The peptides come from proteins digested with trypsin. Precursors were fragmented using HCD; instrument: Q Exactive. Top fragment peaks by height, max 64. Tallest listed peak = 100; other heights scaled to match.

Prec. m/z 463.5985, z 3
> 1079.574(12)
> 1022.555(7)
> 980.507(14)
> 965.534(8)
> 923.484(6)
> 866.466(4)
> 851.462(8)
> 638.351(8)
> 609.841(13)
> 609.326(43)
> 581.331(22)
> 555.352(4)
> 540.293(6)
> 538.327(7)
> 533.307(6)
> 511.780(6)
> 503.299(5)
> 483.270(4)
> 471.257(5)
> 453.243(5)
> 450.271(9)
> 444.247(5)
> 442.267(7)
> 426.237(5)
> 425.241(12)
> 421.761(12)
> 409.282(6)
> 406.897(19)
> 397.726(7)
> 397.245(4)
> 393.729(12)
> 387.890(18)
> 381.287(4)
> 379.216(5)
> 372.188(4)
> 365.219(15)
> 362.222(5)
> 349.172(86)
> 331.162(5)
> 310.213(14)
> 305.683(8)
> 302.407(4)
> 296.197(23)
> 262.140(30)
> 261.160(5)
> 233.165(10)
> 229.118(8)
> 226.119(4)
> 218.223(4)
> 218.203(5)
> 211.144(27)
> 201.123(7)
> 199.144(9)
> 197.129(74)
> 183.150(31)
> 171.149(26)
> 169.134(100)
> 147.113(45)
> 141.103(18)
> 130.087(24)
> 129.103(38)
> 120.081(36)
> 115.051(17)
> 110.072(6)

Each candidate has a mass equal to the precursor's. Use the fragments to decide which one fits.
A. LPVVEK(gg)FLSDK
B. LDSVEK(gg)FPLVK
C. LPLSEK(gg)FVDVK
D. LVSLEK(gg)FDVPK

A fits best. Matched b and y fragment ions: 14 for A, 3 for B, 5 for C and 2 for D.

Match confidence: very strong, 99%
Labelled peaks: 120.081 (immonium F); 129.103 (y_1-H2O); 130.087 (y_1-NH3); 147.113 (y_1); 169.134 (int PV-CO); 171.149 (int VV-CO); 183.150 (a_2); 197.129 (int PV); 199.144 (int VV); 201.123 (int LS); 211.144 (b_2); 229.118 (int VE); 233.165 (int FL-CO); 261.160 (int FL); 262.140 (y_2); 296.197 (int PVV); 310.213 (b_3); 331.162 (y_3-H2O); 349.172 (y_3); 372.188 (int EK(gg)); 381.287 (a_4); 409.282 (b_4); 425.241 (int PVVE); 426.237 (y_6++); 444.247 (y_4-H2O); 471.257 (int VEK(gg)); 503.299 (int K(gg)FL); 538.327 (b_5); 540.293 (y_8++); 609.326 (y_5); 638.351 (y_10++); 851.462 (y_6); 980.507 (y_7); 1079.574 (y_8)